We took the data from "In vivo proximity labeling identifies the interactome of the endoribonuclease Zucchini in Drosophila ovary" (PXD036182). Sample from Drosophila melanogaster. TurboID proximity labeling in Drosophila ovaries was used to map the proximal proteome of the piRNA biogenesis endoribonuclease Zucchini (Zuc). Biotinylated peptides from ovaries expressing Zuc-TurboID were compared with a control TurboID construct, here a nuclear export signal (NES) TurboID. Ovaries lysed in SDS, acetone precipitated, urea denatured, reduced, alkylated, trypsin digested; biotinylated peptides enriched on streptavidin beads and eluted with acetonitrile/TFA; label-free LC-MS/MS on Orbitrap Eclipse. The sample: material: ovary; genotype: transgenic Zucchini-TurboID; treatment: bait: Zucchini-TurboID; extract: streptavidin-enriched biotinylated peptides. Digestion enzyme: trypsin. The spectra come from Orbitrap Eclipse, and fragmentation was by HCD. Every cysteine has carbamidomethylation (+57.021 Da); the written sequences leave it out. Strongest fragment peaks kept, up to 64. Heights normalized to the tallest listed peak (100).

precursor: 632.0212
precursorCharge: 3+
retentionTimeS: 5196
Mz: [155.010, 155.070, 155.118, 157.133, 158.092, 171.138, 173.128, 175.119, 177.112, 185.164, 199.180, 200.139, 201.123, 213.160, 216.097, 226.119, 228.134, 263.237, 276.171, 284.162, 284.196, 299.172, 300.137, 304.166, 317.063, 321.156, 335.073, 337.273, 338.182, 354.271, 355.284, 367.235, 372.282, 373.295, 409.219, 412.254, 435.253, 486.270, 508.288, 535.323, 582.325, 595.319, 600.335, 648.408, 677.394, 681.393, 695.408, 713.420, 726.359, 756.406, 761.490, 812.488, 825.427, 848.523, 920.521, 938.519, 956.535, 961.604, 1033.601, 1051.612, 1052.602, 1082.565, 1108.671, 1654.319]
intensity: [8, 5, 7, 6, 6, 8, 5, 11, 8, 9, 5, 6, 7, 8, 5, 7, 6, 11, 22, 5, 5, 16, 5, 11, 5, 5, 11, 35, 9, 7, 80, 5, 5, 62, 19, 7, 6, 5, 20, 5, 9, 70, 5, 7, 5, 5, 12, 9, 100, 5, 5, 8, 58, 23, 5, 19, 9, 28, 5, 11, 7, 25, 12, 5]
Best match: IGQLSTIVGSLVMSVAYR (0.99)
Mods: none | Elemental formula: C84H144N22O25S | Calculated monoisotopic mass: 1893.0394 Da | Error: +1.3 ppm | Bonds covered: 13 of 17 | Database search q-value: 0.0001 | Species: Drosophila melanogaster | Observed mass: 1893.042 Da | Order not fixed by the main ion series: I1-Q3, S5-T6, G9-S10
Interpreted peaks: 158.092 = y1-NH3, 173.128 = int(LS-CO), 175.119 = y1, 185.164 = int(IV-CO), 201.123 = int(LS), 213.160 = int(IV), 299.172 = b3, 321.156 = y2-NH3, 338.182 = y2, 409.219 = y3, 412.254 = b4, 508.288 = y4, 582.325 = b6-H2O, 595.319 = y5, 600.335 = b6, 695.408 = b7-H2O, 713.420 = b7, 726.359 = y6, 812.488 = b8, 825.427 = y7, 938.519 = y8, 956.535 = b10, 1051.612 = b11-H2O, 1052.602 = b11-NH3, 1082.565 = y10